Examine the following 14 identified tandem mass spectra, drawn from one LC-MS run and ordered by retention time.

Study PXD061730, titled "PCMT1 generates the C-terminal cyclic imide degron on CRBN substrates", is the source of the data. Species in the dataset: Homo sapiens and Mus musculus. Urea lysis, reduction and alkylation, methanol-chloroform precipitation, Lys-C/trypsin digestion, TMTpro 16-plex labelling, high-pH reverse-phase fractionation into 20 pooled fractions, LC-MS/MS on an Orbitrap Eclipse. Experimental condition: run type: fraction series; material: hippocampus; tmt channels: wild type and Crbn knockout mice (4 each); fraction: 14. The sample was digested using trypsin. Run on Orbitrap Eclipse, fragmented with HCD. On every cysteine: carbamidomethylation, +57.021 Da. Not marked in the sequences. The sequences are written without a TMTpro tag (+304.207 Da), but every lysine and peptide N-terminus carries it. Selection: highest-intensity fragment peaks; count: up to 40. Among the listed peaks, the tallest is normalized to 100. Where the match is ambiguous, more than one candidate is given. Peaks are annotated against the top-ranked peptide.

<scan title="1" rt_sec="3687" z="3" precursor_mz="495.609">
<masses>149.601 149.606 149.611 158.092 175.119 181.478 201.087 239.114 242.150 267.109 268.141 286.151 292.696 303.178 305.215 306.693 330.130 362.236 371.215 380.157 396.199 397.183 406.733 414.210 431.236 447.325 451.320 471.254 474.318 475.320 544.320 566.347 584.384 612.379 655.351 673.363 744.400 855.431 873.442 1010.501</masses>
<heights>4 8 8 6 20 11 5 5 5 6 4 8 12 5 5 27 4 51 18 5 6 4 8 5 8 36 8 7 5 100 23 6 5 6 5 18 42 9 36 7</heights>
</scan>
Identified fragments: 175.12 y1; 303.18 y2; 431.24 y3; 544.32 y4; 673.36 y5; 744.40 y6; 873.44 y7; 1010.50 y8; 362.24 b1; 475.32 b2; 612.38 b3; 306.69 b3++; 371.22 b4++; 406.73 b5++; 471.25 b6++; 158.09 y1-NH3; 286.15 y2-NH3; 414.21 y3-NH3; 655.35 y5-H2O; 855.43 y7-H2O; 447.33 a2; 584.38 a3; 201.09 EA internal; 239.11 HE-CO internal; 242.15 LQ internal; 267.11 HE internal; 330.13 EAE internal; 305.22 cleaved tag
Best hit: GLHEAELQQR (confident)
Mods: only the fixed ones; Taxon: Mus musculus; Order taken from the database: none

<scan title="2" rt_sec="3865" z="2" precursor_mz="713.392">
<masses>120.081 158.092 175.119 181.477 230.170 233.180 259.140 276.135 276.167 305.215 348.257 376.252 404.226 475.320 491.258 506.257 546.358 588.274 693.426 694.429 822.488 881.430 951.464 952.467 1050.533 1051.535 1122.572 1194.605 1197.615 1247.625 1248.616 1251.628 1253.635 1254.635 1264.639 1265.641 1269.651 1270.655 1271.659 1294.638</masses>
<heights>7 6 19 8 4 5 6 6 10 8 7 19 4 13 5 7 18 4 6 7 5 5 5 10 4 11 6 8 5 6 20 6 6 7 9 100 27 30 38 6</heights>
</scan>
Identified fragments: 175.12 y1; 276.17 y2; 404.23 y3; 491.26 y4; 951.46 y8; 1050.53 y9; 376.25 b1; 475.32 b2; 546.36 b3; 693.43 b4; 158.09 y1-NH3; 259.14 y2-NH3; 588.27 y5-NH3; 348.26 a1; 120.08 immonium F; 305.22 cleaved tag
Best hit: AVAFQNSQTR (confident)
Mods: only the fixed ones; Taxon: Mus musculus; Order taken from the database: Q5-N6

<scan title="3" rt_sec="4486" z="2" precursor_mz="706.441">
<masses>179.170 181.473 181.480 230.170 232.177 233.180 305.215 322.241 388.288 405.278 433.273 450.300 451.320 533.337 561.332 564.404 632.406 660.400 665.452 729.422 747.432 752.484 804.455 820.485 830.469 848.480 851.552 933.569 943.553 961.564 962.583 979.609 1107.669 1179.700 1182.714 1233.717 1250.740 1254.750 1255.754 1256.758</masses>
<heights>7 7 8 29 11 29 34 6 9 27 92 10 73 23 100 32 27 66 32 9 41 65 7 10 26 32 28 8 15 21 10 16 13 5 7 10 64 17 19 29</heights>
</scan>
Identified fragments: 451.32 y1; 564.40 y2; 665.45 y3; 752.48 y4; 851.55 y5; 979.61 y6; 433.27 b1; 561.33 b2; 660.40 b3; 747.43 b4; 848.48 b5; 961.56 b6; 962.58 y6-NH3; 729.42 b4-H2O; 830.47 b5-H2O; 943.55 b6-H2O; 405.28 a1; 533.34 a2; 632.41 a3; 820.49 a5; 933.57 a6; 305.22 cleaved tag
Best hit: QQVSTLK (confident)
Mods: only the fixed ones; Order taken from the database: none

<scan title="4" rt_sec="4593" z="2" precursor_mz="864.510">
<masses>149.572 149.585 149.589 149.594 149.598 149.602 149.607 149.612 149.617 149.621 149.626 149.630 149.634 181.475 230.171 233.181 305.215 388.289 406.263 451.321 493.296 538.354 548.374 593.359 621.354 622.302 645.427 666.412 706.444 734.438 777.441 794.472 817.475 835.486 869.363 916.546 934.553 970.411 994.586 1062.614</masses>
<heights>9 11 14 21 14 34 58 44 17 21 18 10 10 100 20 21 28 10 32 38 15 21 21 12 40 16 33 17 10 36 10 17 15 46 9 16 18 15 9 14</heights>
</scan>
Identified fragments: 451.32 y1; 538.35 y2; 666.41 y3; 794.47 y4; 994.59 y6; 406.26 b1; 493.30 b2; 621.35 b3; 734.44 b4; 835.49 b5; 934.55 b6; 1062.61 b7; 777.44 y4-NH3; 817.48 b5-H2O; 916.55 b6-H2O; 593.36 a3; 706.44 a4; 305.22 cleaved tag
Best hit: TSQLTVQQSK (confident)
Mods: only the fixed ones; Taxon: Mus musculus; Order taken from the database: none

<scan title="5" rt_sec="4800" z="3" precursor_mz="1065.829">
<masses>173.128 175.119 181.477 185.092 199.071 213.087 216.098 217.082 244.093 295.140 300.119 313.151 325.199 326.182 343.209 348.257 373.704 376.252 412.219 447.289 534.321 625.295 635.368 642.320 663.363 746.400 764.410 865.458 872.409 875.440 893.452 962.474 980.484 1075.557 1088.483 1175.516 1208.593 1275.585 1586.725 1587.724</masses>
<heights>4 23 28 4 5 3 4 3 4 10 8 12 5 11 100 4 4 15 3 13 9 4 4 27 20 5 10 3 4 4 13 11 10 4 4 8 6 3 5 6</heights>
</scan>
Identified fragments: 175.12 y1; 343.21 y3; 642.32 y6; 872.41 y8; 1088.48 y10; 1175.52 y11; 1586.73 y15; 376.25 b1; 447.29 b2; 534.32 b3; 663.36 b4; 764.41 b5; 893.45 b6; 980.48 b7; 1208.59 b9; 325.20 y3-H2O; 326.18 y3-NH3; 625.30 y6-NH3; 313.15 y6-NH3++; 746.40 b5-H2O; 875.44 b6-H2O; 962.47 b7-H2O; 1075.56 b8-H2O; 348.26 a1; 635.37 a4; 865.46 a6; 185.09 PS internal; 199.07 SE-H2O internal; 213.09 DP internal; 216.10 SQ internal; 217.08 SE internal; 244.09 DQ internal; 300.12 PSD internal; 412.22 PSQV internal; 1587.72 y15 iso1
Best hit: AASETESLDQGSEPSQVSSETEPSDPAR (confident)
Mods: only the fixed ones; Taxon: Mus musculus; Order taken from the database: L8-D9, Q10-E13, P14-V17, S19-E20, T21-E22, P23-D25, P26-A27

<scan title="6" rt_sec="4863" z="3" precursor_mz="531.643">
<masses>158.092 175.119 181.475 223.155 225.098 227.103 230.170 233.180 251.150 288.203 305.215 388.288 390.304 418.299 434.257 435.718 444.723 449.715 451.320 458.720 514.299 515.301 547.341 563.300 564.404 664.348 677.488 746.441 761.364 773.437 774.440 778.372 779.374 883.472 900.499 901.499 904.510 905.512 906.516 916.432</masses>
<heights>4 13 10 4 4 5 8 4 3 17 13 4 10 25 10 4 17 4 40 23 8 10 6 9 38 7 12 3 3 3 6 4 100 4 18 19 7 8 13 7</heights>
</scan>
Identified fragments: 451.32 y1; 564.40 y2; 677.49 y3; 434.26 b1; 563.30 b2; 664.35 b3; 779.37 b4; 916.43 b5; 458.72 b5++; 761.36 b4-H2O; 449.72 b5-H2O++; 223.16 HL-CO internal; 251.15 HL internal; 305.22 cleaved tag
Best hit: EETDHLIK (confident)
Mods: only the fixed ones; Order taken from the database: none

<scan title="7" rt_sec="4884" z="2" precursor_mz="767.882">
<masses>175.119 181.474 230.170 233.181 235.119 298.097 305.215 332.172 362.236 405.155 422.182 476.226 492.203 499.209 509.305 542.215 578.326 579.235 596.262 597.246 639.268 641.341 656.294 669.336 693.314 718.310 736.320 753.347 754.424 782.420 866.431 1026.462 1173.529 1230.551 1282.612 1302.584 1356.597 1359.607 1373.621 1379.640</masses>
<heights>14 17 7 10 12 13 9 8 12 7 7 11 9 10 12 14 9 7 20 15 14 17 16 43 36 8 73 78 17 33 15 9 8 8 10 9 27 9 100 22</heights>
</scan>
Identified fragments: 175.12 y1; 422.18 y3; 656.29 y5; 753.35 y6; 866.43 y7; 1026.46 y8; 1173.53 y9; 362.24 b1; 509.31 b2; 669.34 b3; 782.42 b4; 405.16 y3-NH3; 542.22 y4-NH3; 639.27 y5-NH3; 736.32 y6-NH3; 641.34 a3; 754.42 a4; 235.12 PH internal; 298.10 HC internal; 332.17 PPH internal; 492.20 PPHC internal; 579.24 PPHCS internal; 305.22 cleaved tag
Best hit: GFCLPPHCSR (confident)
Mods: only the fixed ones; Order taken from the database: P6-H7, C8-S9

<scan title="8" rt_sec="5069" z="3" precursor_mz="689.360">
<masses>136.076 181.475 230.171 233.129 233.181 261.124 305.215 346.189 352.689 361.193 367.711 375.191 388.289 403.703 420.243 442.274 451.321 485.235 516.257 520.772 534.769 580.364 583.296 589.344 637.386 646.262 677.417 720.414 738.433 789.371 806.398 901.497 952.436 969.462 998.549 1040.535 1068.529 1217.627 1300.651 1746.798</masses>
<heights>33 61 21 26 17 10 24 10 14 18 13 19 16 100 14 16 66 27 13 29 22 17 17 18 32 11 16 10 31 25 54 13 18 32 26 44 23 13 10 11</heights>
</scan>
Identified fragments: 451.32 y1; 580.36 y2; 637.39 y3; 738.43 y4; 901.50 y5; 998.55 y6; 420.24 b1; 346.19 b3++; 806.40 b4; 403.70 b4++; 969.46 b5; 485.24 b5++; 1068.53 b6; 534.77 b6++; 583.30 b7++; 789.37 b4-NH3; 952.44 b5-NH3; 1040.54 a6; 233.13 PY-CO internal; 261.12 PY internal; 136.08 immonium Y; 305.22 cleaved tag
Best hit: DRDDYVPYTGEK (confident)
Mods: only the fixed ones; Taxon: Mus musculus; Order taken from the database: R2-D3

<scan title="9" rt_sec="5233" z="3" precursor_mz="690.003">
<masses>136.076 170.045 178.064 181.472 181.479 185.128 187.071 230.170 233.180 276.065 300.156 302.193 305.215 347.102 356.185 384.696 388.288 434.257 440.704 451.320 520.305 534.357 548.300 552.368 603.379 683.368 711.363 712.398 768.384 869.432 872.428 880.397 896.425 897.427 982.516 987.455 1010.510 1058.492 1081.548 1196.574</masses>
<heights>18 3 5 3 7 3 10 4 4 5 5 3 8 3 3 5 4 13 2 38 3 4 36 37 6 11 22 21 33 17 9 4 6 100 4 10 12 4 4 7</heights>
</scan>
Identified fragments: 451.32 y1; 552.37 y2; 712.40 y3; 872.43 y4; 987.46 y5; 1058.49 y6; 434.26 b1; 548.30 b2; 711.36 b3; 768.38 b4; 897.43 b5; 1010.51 b6; 1081.55 b7; 1196.57 b8; 534.36 y2-H2O; 880.40 b5-NH3; 520.31 a2; 683.37 a3; 869.43 a5; 982.52 a6; 185.13 LA internal; 187.07 GE internal; 276.07 DC internal; 300.16 GEL internal; 347.10 ADC internal; 136.08 immonium Y; 305.22 cleaved tag
Best hit: ENYGELADCCTK (confident)
Mods: only the fixed ones; Taxon: Mus musculus; Order taken from the database: none

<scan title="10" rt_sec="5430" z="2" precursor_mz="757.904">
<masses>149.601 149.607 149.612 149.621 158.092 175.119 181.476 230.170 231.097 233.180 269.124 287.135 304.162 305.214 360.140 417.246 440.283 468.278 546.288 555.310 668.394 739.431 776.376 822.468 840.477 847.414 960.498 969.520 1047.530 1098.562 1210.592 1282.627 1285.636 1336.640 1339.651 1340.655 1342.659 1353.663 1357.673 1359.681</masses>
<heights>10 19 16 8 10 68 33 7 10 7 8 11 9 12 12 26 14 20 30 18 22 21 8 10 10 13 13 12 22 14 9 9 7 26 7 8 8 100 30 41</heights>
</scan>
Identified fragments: 175.12 y1; 304.16 y2; 417.25 y3; 546.29 y4; 776.38 y6; 847.41 y7; 960.50 y8; 1047.53 y9; 468.28 b1; 555.31 b2; 668.39 b3; 739.43 b4; 840.48 b5; 969.52 b6; 1098.56 b7; 158.09 y1-NH3; 287.14 y2-NH3; 822.47 b5-H2O; 440.28 a1; 231.10 TE internal; 360.14 TEE internal; 305.21 cleaved tag
Best hit: YSLATEEIER (confident)
Mods: only the fixed ones; Order taken from the database: none

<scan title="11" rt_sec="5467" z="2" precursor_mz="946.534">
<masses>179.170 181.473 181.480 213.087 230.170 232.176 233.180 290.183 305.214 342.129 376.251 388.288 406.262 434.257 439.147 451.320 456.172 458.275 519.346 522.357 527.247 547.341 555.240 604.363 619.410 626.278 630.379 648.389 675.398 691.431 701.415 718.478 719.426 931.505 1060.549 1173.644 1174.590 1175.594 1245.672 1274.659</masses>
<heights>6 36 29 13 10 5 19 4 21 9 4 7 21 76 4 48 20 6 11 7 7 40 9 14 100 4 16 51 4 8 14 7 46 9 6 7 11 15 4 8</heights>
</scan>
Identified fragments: 451.32 y1; 522.36 y2; 619.41 y3; 718.48 y4; 1173.64 y8; 434.26 b1; 547.34 b2; 648.39 b3; 719.43 b4; 931.51 b6; 1060.55 b7; 1174.59 b8; 630.38 b3-H2O; 701.42 b4-H2O; 406.26 a1; 519.35 a2; 691.43 a4; 213.09 PD internal; 342.13 PDE internal; 456.17 PDEN internal; 555.24 PDENV internal; 305.21 cleaved tag; 1175.59 b8 iso1
Best hit: ELTAPDENVPAK (confident)
Mods: only the fixed ones; Taxon: Mus musculus; Order taken from the database: P5-D6

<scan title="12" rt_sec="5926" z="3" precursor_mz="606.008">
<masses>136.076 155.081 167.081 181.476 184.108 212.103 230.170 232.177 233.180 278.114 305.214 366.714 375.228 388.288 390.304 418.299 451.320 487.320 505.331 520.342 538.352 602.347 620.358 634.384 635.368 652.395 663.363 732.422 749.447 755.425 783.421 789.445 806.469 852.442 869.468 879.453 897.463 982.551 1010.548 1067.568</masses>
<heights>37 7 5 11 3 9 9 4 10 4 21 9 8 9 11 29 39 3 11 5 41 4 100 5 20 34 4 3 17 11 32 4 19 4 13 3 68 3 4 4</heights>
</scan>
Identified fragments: 451.32 y1; 538.35 y2; 652.40 y3; 749.45 y4; 375.23 y4++; 806.47 y5; 418.30 b1; 505.33 b2; 620.36 b3; 783.42 b4; 897.46 b5; 1010.55 b6; 1067.57 b7; 520.34 y2-H2O; 634.38 y3-H2O; 635.37 y3-NH3; 732.42 y4-NH3; 366.71 y4-NH3++; 789.45 y5-NH3; 487.32 b2-H2O; 602.35 b3-H2O; 879.45 b5-H2O; 390.30 a1; 755.43 a4; 869.47 a5; 982.55 a6; 155.08 GP internal; 184.11 PN-CO internal; 212.10 PN internal; 278.11 YN internal; 136.08 immonium Y; 305.21 cleaved tag
Best hit: LSDYNIGPNSK (confident)
Mods: only the fixed ones; Order taken from the database: none

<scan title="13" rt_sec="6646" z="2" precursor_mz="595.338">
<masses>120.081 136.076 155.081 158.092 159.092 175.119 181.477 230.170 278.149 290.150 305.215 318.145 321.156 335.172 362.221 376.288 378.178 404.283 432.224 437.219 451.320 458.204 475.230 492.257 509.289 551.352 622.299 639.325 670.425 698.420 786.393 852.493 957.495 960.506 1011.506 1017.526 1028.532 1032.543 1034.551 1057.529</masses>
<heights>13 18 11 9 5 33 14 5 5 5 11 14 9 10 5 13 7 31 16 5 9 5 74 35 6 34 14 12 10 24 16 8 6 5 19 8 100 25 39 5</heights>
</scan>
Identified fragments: 175.12 y1; 492.26 y4; 639.33 y5; 786.39 y6; 404.28 b1; 551.35 b2; 698.42 b3; 852.49 b5; 158.09 y1-NH3; 321.16 y2-NH3; 378.18 y3-NH3; 475.23 y4-NH3; 622.30 y5-NH3; 376.29 a1; 670.43 a3; 155.08 PG internal; 318.15 PGY internal; 120.08 immonium F; 136.08 immonium Y; 305.22 cleaved tag
Best hit: VFFPGYR (confident)
Mods: only the fixed ones; Taxon: Mus musculus; Order taken from the database: P4-G5

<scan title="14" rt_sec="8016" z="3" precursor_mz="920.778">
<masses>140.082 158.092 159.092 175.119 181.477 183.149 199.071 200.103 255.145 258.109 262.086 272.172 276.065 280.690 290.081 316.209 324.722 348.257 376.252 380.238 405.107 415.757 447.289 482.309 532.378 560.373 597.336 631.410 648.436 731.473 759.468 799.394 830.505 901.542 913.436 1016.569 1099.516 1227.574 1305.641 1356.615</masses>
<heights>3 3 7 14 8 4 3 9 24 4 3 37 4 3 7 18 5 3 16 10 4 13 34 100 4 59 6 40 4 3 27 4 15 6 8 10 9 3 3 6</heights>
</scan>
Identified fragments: 175.12 y1; 272.17 y2; 482.31 y4; 597.34 y5; 799.39 y7; 913.44 y8; 1099.52 y9; 1227.57 y10; 1356.62 y11; 376.25 b1; 447.29 b2; 560.37 b3; 631.41 b4; 759.47 b5; 830.51 b6; 901.54 b7; 1016.57 b8; 1305.64 b10; 158.09 y1-NH3; 255.15 y2-NH3; 348.26 a1; 532.38 a3; 731.47 a5; 200.10 AQ internal; 258.11 EQ internal; 262.09 CE-CO internal; 276.07 DC internal; 290.08 CE internal; 405.11 DCE internal; 159.09 immonium W
Best hit: AALAQAADCEVEQWNSDDPIPR (confident)
Mods: only the fixed ones; Taxon: Mus musculus; Order taken from the database: C9-E10, S16-D17, P19-I20